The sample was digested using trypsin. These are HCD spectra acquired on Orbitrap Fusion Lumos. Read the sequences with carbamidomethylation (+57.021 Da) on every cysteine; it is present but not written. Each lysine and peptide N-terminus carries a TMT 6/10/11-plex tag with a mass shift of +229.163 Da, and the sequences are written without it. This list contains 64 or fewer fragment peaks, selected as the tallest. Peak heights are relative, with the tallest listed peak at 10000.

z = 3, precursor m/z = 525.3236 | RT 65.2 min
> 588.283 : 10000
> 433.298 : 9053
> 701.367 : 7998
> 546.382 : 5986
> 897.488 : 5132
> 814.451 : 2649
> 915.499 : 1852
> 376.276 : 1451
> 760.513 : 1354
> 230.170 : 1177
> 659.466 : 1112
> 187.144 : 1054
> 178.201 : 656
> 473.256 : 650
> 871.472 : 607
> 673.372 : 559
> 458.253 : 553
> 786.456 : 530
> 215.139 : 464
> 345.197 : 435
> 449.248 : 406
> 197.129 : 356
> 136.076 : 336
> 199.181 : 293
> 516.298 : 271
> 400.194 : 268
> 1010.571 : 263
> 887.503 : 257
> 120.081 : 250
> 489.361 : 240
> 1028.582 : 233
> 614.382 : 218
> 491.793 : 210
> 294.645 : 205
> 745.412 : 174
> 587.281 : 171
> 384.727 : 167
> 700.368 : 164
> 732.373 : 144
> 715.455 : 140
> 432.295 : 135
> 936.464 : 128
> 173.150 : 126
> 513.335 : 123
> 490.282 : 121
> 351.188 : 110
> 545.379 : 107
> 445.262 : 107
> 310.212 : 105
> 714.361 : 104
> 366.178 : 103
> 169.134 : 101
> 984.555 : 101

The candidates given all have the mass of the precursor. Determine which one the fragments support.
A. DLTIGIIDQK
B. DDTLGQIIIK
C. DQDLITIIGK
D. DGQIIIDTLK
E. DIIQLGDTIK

C
The number of matched b and y ions is 2 for A, 3 for B, 12 for C, 4 for D and 4 for E.

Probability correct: 0.99
Labelled peaks: 187.14 = internal-IT-CO | 197.13 = internal-IT-H2O | 215.14 = internal-IT | 230.17 = intact tag | 345.20 = b1 | 376.28 = y1 | 433.30 = y2 | 445.26 = a2 | 473.26 = b2 | 546.38 = y3 | 588.28 = b3 | 659.47 = y4 | 673.37 = a4 | 701.37 = b4 | 760.51 = y5 | 786.46 = a5 | 814.45 = b5 | 887.50 = a6 | 897.49 = b6-H2O | 915.50 = b6 | 1010.57 = b7-H2O | 1028.58 = b7